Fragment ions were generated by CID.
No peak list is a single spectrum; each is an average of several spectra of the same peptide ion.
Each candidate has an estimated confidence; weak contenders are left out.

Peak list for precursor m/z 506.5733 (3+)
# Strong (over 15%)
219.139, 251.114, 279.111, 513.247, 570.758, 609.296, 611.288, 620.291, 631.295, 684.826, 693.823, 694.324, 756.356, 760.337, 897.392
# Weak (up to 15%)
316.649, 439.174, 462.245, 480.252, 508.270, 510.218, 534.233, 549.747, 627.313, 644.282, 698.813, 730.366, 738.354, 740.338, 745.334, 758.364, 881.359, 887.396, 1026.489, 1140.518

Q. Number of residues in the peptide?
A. 12 residues long.

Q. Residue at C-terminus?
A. R, arginine.

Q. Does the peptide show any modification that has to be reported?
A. No, none.

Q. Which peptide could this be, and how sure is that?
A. MFVDKHEPETER
Certainty: 99%

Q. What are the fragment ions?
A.
251.114 a2
279.111 b2
480.252 internal VDKH
510.218 internal DKHE
513.247 y8(2+)
570.758 y9(2+)
611.288 y10-H2O(2+)
620.291 y10(2+)
631.295 y5
684.826 y11-H2O(2+)
693.823 y11(2+)
694.324 y11(2+) isotope
730.366 a6
740.338 b6-H2O
758.364 b6
760.337 y6
887.396 b7
897.392 y7
1140.518 y9

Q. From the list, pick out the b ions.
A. b2, b6 and b7.

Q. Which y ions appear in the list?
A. y5, y6, y7, y8, y9, y10 and y11.

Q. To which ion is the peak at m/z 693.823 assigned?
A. m/z 693.823 is due to y11(2+), that is, the last 11 residues (FVDKHEPETER), charge 2+.